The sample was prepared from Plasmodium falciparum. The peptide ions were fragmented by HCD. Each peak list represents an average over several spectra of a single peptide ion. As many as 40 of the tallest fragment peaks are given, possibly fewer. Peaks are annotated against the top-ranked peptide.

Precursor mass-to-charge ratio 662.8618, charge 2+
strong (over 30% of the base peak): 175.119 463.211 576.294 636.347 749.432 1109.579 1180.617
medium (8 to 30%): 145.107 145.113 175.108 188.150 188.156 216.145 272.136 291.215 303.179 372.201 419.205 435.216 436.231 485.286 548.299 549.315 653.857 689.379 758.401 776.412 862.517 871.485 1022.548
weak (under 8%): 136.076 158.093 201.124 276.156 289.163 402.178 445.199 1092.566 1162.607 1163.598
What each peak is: 175.119 y1, 289.163 y2, 436.231 y3, 549.315 y4, 636.347 y5, 749.432 y6, 862.517 y7, 1022.548 y8, 1109.579 y9, 216.145 b1, 303.179 b2, 463.211 b3, 576.294 b4, 689.379 b5, 776.412 b6, 158.093 y1-NH3, 272.136 y2-NH3, 419.205 y3-NH3, 445.199 b3-H2O, 758.401 b6-H2O, 871.485 b7-H2O, 188.150 a1, 435.216 a3, 548.299 a4, 653.857 precursor-H2O++, 201.124 internal-IS, 145.107 tag ion
Peptide: (itraq4)-ASC(cam)IISIFNR (prob. 0.99)
Modifications: an iTRAQ 4-plex tag on the N-terminus and carbamidomethylation on C3 | Chemical formula: C55[13C]3H97N16[15N]O16S | Monoisotopic mass: 1323.7091 Da | Cleavages seen: 9 of 9